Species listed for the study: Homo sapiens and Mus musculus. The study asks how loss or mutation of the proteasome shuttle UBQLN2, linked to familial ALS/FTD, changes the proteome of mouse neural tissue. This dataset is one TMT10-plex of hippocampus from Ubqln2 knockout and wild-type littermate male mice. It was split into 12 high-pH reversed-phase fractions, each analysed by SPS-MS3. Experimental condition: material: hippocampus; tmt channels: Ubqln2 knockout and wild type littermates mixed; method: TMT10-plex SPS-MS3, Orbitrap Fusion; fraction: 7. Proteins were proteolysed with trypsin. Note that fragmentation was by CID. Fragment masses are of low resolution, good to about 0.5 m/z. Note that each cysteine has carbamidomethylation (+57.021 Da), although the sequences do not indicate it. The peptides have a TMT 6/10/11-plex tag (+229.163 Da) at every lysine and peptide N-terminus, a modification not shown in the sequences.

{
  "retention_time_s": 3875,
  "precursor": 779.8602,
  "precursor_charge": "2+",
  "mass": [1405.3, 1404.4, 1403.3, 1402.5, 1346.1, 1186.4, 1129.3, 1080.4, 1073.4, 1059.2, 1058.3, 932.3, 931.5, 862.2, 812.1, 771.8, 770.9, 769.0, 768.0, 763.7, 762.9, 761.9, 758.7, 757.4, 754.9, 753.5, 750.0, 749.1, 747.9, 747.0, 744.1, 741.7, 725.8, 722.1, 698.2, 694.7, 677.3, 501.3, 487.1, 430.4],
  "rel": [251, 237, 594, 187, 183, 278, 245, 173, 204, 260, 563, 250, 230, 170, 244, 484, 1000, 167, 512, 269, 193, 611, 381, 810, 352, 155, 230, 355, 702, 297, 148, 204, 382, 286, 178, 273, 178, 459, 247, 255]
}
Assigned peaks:
487.1	y4
1058.3	y8
1129.3	y9 +A
430.4	b2 +SI
501.3	b3 +A
1186.4	b8
770.9	prec-H2O²⁺
1059.2	y8+i
Possible peptides:
#1 SIAPQCWNCGH | firm, 98%
Modified residues: only the fixed ones
Theoretical neutral mass: 1557.7020 Da
Precursor mass error: +2.5 ppm
Intensity explained: 25%
Bonds covered: 4 of 10
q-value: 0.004
Protein: Iron-sulfur cluster co-chaperone protein HscB (Hscb, Q8K3A0)
Position in protein: 35-45
Measured neutral mass: 1557.706 Da
Peptide ends: one end was not made by the enzyme
Order not shown by the fragments: S1-I2, P4-W7, C9-H11